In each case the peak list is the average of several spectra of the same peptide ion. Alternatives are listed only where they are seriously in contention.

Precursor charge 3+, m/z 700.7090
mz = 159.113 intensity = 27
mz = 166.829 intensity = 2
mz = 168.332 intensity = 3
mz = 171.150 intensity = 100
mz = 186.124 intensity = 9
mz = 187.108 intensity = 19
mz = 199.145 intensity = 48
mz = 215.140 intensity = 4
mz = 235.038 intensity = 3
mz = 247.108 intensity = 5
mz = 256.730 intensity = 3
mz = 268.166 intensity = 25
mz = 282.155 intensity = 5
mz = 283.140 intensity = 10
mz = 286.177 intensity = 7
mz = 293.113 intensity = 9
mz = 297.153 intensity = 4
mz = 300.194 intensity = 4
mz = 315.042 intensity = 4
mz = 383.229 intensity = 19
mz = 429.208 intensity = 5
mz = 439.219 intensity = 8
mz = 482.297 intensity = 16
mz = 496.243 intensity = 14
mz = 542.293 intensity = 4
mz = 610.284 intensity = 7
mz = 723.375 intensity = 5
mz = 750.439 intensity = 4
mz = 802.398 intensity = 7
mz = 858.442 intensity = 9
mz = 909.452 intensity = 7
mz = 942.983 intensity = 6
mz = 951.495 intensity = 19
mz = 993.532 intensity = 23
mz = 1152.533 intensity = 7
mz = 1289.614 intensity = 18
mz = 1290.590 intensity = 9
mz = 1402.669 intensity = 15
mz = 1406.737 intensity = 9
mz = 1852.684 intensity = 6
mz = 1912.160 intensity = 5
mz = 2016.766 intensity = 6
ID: VVSVLTVLHQDWLNGKEY - 99%
Modifications: none
Calculated mass: 2099.1051 Da
Bonds covered: 11 of 17
Residues the ladder does not order: L5-V7, Q10-D11, K16-Y18
Annotated peaks:
- 159.113: internal-VS-CO
- 171.150: a2
- 186.124: internal-GK
- 187.108: internal-VS
- 199.145: b2
- 215.140: internal-LT
- 268.166: b3-H2O
- 286.177: b3
- 293.113: y2-H2O
- 300.194: internal-SVL
- 429.208: internal-NGKE
- 439.219: y3
- 496.243: y4
- 610.284: y5
- 723.375: y6
- 858.442: y14++
- 909.452: y7
- 942.983: y16-NH3++
- 951.495: y16++
- 1152.533: y9
- 1289.614: y10
- 1402.669: y11

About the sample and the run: The experiment used HCD for fragmentation.